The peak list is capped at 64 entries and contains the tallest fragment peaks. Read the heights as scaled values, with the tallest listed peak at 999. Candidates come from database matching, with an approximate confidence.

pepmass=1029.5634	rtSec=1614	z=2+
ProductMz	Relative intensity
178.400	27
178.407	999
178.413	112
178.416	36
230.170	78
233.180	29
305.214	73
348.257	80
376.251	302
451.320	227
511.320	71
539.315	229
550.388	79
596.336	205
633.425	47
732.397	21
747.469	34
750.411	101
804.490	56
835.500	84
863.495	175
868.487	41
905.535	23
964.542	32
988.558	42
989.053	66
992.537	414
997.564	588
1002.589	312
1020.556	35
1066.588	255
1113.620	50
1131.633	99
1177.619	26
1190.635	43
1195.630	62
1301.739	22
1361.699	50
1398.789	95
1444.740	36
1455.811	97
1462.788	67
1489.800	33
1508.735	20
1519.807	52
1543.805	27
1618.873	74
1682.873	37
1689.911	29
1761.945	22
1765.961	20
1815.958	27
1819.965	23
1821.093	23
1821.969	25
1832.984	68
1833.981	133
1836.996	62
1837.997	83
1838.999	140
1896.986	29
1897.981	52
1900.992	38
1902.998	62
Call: [TMTpro]-AYGPGIEPTGNM[Oxidation]VK[TMTpro] [99%]
Theoretical neutral mass: 2057.1113 Da | Intensity explained: 65% | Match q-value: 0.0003 | Organism: Homo sapiens | Observed mass: 2057.112 Da | Residues whose order the peaks leave open: P4-G5, P8-T9, G10-N11
Ion assignments: 305.214 [whole tag]; 348.257 [a1+]; 376.251 [b1+]; 451.320 [y1+]; 511.320 [a2+]; 539.315 [b2+]; 550.388 [y2+]; 596.336 [b3+]; 633.425 [y3-CH4SO+]; 732.397 [b5-H2O+]; 747.469 [y4-CH4SO+]; 750.411 [b5+]; 804.490 [y5-CH4SO+]; 835.500 [a6+]; 863.495 [b6+]; 868.487 [y5+]; 905.535 [y6-CH4SO+]; 964.542 [a7+]; 992.537 [b7+]; 997.564 [p-CH4SO++]; 1002.589 [y7-CH4SO+]; 1020.556 [p-H2O++]; 1066.588 [y7+]; 1131.633 [y8-CH4SO+]; 1177.619 [y8-H2O+]; 1190.635 [b9+]; 1195.630 [y8+]; 1301.739 [y10-CH4SO+]; 1361.699 [b11+]; 1398.789 [y11-CH4SO+]; 1444.740 [b12-CH4SO+]; 1455.811 [y12-CH4SO+]; 1462.788 [y11+]; 1508.735 [b12+]; 1519.807 [y12+]; 1543.805 [b13-CH4SO+]; 1618.873 [y13-CH4SO+]; 1682.873 [y13+]

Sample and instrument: Species sampled: Homo sapiens. Sample conditions: strain: HCT116; material: cell lysate; extract: soluble fraction after 48-58 °C heat gradient; multiplexed treatments: water control, O-acetyl-ADP-ribose, ADP-ribose, nicotinamide, NAD, AMP (1 mM each). Digestion: trypsin. Mass spectrometer Orbitrap Fusion Lumos, fragmentation HCD.